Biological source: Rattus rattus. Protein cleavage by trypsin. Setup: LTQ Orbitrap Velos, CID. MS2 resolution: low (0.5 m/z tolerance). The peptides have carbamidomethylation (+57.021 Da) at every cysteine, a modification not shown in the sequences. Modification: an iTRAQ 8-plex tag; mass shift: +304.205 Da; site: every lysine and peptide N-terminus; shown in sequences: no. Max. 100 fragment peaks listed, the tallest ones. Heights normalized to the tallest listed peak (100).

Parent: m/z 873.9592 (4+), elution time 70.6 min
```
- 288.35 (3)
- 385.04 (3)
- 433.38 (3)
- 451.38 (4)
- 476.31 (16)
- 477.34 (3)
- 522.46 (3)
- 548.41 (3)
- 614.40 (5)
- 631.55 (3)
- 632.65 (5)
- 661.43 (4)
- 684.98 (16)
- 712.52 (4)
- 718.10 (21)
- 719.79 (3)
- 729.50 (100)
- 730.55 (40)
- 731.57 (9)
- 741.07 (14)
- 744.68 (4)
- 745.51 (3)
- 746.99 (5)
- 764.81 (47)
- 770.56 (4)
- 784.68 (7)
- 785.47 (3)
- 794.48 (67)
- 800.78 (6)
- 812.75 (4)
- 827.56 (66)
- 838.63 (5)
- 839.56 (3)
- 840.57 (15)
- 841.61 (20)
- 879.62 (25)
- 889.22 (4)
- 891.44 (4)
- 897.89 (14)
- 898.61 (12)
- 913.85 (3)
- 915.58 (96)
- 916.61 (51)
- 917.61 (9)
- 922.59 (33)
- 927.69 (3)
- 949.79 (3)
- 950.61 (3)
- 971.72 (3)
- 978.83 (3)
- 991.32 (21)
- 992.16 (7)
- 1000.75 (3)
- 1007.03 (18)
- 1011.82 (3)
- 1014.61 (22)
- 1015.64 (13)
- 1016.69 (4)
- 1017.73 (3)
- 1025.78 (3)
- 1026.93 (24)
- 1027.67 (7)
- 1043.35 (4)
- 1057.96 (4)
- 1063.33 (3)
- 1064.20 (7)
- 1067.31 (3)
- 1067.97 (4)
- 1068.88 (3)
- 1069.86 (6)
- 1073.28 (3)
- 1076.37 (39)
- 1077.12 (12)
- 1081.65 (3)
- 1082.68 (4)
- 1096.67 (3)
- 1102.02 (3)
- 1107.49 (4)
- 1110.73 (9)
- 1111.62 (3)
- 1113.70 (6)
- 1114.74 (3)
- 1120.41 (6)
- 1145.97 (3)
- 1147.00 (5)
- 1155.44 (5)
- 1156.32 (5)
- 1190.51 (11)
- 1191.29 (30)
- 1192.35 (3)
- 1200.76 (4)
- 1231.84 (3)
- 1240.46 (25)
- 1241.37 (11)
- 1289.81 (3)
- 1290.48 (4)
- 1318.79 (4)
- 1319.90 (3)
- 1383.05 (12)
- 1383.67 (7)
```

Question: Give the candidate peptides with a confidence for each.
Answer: ILTVEDHYYEGGIGEAVSAAVVGEPGVTVTR [99%]

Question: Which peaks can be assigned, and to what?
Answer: y7 (729.50); y9 (915.58); y9+i (916.61); y7+i (730.55); b17²⁺ (1076.37); y24²⁺ (1191.29); b21²⁺ (1240.46); b16²⁺ (1026.93); y10 (1014.61); b15²⁺ (991.32); y4 (476.31); y8-H2O or y25³⁺ (840.57); y10+i (1015.64); b24²⁺ (1383.05); b20²⁺ (1190.51); b18-H2O²⁺ (1110.73); y11 (1113.70); y11+i (1114.74); y4+i (477.34); b22²⁺ (1289.81)

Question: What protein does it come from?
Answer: Transketolase (Tkt, A0ABK0LTY1, Rattus norvegicus), residues 644 to 674.

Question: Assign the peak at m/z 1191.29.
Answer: The ion at m/z 1191.29 is y24²⁺, corresponding to the last 24 residues (YYEGGIGEAVSAAVVGEPGVTVTR), charge 2+.